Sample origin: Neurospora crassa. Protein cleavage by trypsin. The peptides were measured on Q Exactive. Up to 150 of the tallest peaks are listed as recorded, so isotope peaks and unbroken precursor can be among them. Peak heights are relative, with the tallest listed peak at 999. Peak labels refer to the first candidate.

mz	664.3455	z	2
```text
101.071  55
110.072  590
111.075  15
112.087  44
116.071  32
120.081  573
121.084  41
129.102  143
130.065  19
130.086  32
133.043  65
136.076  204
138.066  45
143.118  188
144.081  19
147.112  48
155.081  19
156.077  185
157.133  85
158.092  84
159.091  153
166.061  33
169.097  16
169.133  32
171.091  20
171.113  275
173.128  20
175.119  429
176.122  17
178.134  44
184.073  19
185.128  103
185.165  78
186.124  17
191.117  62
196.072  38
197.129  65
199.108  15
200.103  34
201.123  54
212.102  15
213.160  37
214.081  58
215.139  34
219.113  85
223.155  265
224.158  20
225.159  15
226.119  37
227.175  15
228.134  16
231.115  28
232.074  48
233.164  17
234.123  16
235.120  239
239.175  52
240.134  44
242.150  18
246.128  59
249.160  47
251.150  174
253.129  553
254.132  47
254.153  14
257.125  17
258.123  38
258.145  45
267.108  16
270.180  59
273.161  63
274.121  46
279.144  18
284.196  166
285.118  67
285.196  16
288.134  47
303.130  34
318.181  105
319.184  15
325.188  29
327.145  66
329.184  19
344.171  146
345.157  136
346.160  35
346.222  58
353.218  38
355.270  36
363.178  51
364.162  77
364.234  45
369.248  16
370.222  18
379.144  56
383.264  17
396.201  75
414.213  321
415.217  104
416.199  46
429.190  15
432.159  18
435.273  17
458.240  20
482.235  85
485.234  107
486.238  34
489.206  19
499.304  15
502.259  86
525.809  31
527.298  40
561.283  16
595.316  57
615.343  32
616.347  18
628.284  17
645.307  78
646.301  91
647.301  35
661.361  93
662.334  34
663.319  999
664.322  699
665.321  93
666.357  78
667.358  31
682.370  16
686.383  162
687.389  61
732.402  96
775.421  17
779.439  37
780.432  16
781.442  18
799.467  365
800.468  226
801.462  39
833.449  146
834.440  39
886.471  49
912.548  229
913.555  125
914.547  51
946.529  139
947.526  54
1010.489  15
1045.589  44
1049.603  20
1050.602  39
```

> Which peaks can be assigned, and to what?
156.08 [y1 +H], 253.13 [y2 +P], 482.24 [y4 +TQ], 595.32 [y5 +L], 666.36 [y6 +A], 779.44 [y7 +L], 171.11 [b2 +VA], 318.18 [b3 +F], 662.33 [b6 +AC[+57.0215]L], 138.07 [y1-H2O], 235.12 [y2-H2O], 363.18 [y3-H2O], 364.16 [y3-NH3], 143.12 [a2], 345.16 [AC[+57.0215]L internal], 379.14 [FAC[+57.0215] internal], 416.20 [AC[+57.0215]LA internal], 458.24 [C[+57.0215]LAL internal], 101.07 [imm. Q], 110.07 [imm. H], 120.08 [imm. F], 133.04 [imm. C(cam)], 111.08 [imm. H iso1], 121.08 [imm. F iso1], 254.13 [y2 iso1], 319.18 [b3 iso1], 346.16 [AC[+57.0215]L internal iso1], 667.36 [y6 iso1]

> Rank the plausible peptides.
VAFAC[+57.0215]LALTQPH
Estimated probability: 99%
Competing matches: none found